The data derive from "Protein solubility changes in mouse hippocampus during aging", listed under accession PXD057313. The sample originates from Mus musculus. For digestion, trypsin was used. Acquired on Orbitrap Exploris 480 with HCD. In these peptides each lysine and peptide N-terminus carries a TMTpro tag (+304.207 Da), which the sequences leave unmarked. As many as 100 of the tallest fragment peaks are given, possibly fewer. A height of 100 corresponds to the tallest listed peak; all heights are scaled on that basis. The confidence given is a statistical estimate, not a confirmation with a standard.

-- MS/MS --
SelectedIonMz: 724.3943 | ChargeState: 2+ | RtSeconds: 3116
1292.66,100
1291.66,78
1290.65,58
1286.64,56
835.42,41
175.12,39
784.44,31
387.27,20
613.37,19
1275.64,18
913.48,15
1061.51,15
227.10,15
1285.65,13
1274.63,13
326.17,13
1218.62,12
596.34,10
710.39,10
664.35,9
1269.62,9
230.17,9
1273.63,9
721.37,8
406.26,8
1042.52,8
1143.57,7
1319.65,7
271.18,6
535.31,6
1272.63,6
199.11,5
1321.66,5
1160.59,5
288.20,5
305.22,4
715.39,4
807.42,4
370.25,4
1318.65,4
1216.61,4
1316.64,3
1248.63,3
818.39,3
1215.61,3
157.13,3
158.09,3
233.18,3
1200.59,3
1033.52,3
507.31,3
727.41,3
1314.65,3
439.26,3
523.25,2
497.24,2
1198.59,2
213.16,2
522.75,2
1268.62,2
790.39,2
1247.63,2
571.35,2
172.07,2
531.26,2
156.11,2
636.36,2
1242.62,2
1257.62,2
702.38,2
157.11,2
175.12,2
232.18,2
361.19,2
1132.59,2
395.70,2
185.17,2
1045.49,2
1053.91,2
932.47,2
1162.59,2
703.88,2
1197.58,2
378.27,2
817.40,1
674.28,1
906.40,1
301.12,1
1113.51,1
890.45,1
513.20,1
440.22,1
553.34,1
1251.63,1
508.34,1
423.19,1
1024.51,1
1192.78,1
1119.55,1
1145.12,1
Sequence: TEEGNPEVLR, 99%
Mods: only the fixed ones
Molecular formula: C55[13C]7H103N15[15N]2O22
Precursor error: +7.0 ppm
Backbone bonds with an ion: 9 of 9
Residues the ladder does not order: none
Interpreted peaks:
y1-H2O: 157.11
y1-NH3: 158.09
y1: 175.12
y2-NH3: 271.18
y2: 288.20
EGN internal: 301.12
whole tag: 305.22
PEV internal: 326.17
y3-NH3: 370.25
a1: 378.27
y3: 387.27
b1: 406.26
PEVL internal: 439.26
NPEV internal: 440.22
a2: 507.31
b2: 535.31
y5-NH3: 596.34
y5: 613.37
a3: 636.36
b3: 664.35
y6-NH3: 710.39
prec-H2O^2: 715.39
b4: 721.37
y6: 727.41
y7: 784.44
a5: 807.42
b5-H2O: 817.40
b5-NH3: 818.39
b5: 835.42
y8: 913.48
b6: 932.47
y9-H2O: 1024.51
a7: 1033.52
y9: 1042.52
b7: 1061.51
a8: 1132.59
b8: 1160.59